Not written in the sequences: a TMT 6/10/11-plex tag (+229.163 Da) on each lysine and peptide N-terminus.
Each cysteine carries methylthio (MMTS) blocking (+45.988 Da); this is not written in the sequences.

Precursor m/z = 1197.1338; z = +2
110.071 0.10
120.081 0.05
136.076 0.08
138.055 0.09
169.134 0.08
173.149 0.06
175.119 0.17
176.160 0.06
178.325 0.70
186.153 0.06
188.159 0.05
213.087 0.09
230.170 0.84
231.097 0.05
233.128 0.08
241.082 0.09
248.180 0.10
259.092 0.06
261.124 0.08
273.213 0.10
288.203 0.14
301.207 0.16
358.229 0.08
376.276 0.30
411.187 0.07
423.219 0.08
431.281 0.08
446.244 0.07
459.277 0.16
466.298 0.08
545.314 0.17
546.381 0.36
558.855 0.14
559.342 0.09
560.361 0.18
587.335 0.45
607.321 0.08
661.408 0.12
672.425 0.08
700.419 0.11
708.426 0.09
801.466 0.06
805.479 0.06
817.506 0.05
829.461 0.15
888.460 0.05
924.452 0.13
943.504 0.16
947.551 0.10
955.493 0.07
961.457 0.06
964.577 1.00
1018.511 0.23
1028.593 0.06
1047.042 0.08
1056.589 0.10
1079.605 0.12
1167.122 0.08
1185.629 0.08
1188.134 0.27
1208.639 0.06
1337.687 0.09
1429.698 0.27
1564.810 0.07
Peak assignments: y1 +K (376.276) | y3 +GL (546.381) | y4 +D (661.408) | y5 +R (817.506) | y6 +F (964.577) | y7 +D (1079.605) | y8 +E (1208.639) | y9 +E (1337.687) | y11 +NI (1564.810) | y16²⁺ (1047.042) | b1 +A (301.207) | b2 +G (358.229) | b3 +T (459.277) | b4 +Q (587.335) | b5 +I (700.419) | b6 +E (829.461) | b7 +N (943.504) | b8 +I (1056.589) | b9 +E (1185.629) | b11 +ED (1429.698) | b14²⁺ +FRD (924.452) | y6-NH3 (947.551) | a1 (273.213) | a3 (431.281) | a4 (559.342) | a5 (672.425) | a6 (801.466) | a8 (1028.593) | precursor-H2O²⁺ (1188.134) | int EE-CO (231.097) | int EE-H2O (241.082) | int EE (259.092) | imm F (120.081) | intact tag (230.170)
Interpretation: AGTQIENIEEDFRDGLK - 90%
PTMs: only the fixed ones | Formula: C98[13C]8H171N25[15N]2O35 | Protein match: Alpha-actinin-1 (Actn1, Q7TPR4) | Protein positions: 48-64 | Species: Mus musculus | Neutral mass: 2392.253 Da | Residues whose order the peaks leave open: G15-L16

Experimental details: Taxon: Mus musculus. Conditions of this sample: strain: C57BL/6J; material: quadriceps muscle; extract: TiO2 phosphopeptide enrichment (acetyl-lysine flow-through); sex: male; mixed groups: young, aged, aged + Corylin, pooled reference. Digestion was done with trypsin. MS/MS acquired on Orbitrap Fusion Lumos.